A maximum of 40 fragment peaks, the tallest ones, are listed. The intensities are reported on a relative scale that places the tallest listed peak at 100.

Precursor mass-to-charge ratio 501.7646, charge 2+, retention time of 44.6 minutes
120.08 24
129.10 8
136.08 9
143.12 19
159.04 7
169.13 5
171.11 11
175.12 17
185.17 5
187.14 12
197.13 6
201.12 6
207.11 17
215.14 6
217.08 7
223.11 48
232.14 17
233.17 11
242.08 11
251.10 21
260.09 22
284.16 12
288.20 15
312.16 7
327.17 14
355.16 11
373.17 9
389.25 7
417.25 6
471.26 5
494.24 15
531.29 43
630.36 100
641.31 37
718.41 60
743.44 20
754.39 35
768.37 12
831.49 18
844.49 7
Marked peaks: 175.12 (y1 +R), 288.20 (y2 +L), 417.25 (y3 +E), 531.29 (y4 +N), 630.36 (y5 +V), 743.44 (y6 +I), 844.49 (y7 +T), 159.04 (b1 +[+43.0058]-D), 260.09 (b2 +T), 373.17 (b3 +I), 242.08 (b2-H2O), 355.16 (b3-H2O)
Shortlist:
  [+43.0058]-DTIVNELR, probability 0.85
Chemical formula: C41H71N13O16
Calculated mass: 1001.5142 Da
Mass error: +0.5 ppm
Explained intensity: 37%
Bonds covered: 7 of 7
Order not fixed by the main ion series: none

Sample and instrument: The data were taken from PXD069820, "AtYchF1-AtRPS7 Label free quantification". The material is from Arabidopsis thaliana. Conditions of this sample: material: whole seedlings; time: 11 days old. The digestion used trypsin. Tandem mass spectra were obtained on Orbitrap Fusion Lumos by means of HCD fragmentation.